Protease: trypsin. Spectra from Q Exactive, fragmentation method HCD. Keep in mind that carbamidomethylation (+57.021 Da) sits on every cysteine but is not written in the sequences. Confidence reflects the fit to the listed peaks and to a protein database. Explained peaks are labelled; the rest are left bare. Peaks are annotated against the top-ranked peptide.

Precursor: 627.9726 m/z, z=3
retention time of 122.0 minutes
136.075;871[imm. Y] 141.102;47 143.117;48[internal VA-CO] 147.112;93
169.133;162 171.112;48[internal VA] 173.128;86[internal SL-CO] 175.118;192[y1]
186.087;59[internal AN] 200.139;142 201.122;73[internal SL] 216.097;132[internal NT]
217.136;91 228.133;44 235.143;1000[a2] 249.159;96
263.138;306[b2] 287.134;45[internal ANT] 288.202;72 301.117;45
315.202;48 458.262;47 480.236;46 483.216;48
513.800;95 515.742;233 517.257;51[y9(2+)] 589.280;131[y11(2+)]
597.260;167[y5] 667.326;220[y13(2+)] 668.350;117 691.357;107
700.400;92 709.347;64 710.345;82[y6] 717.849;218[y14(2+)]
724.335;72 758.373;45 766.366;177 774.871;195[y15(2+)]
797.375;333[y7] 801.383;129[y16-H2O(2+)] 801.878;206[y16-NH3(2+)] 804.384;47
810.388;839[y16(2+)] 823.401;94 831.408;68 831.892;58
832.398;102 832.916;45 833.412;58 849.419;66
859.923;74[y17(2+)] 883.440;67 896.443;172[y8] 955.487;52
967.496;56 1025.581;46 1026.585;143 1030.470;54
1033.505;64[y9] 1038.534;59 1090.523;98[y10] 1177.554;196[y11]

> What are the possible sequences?
YVANTGVSGHVSLGSYDR [high]